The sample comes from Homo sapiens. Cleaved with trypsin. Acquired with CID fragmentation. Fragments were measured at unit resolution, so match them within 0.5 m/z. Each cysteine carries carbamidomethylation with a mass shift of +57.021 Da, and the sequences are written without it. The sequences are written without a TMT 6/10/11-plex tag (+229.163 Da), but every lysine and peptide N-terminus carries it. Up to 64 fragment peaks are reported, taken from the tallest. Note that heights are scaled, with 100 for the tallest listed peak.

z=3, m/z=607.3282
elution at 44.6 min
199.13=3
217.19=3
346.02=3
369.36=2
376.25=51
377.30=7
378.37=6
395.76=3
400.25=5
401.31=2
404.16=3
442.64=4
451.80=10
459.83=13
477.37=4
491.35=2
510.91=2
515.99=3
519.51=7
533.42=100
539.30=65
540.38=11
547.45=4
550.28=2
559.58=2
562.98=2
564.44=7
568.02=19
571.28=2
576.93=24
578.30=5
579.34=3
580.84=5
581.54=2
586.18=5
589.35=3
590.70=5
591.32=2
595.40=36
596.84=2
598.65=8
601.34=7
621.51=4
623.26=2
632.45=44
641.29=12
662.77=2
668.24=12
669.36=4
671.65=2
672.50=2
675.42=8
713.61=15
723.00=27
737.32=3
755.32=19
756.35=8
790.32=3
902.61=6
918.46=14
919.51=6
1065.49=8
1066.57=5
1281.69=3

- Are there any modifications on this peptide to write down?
  None.

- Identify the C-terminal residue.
  K (lysine).

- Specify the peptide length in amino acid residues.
  11 residues.

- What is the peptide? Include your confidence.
  AVFQDQFSEYK (99%)

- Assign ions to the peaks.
  376.25  y(1)
377.30  y(1) isotope
395.76  b(5)^2+
400.25  b(2)
451.80  y(5)^2+
459.83  b(6)^2+
515.99  y(6)^2+
533.42  b(7)^2+
539.30  y(2)
540.38  y(2) isotope
547.45  b(3)
568.02  b(8)-H2O^2+
576.93  b(8)^2+
632.45  b(9)-H2O^2+
641.29  b(9)^2+
668.24  y(3)
669.36  y(3) isotope
675.42  b(4)
723.00  b(10)^2+
755.32  y(4)
756.35  y(4) isotope
790.32  b(5)
918.46  b(6)
919.51  b(6) isotope
1065.49  b(7)
1066.57  b(7) isotope
1281.69  b(9)

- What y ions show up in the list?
  y1, y2, y3, y4, y5 and y6.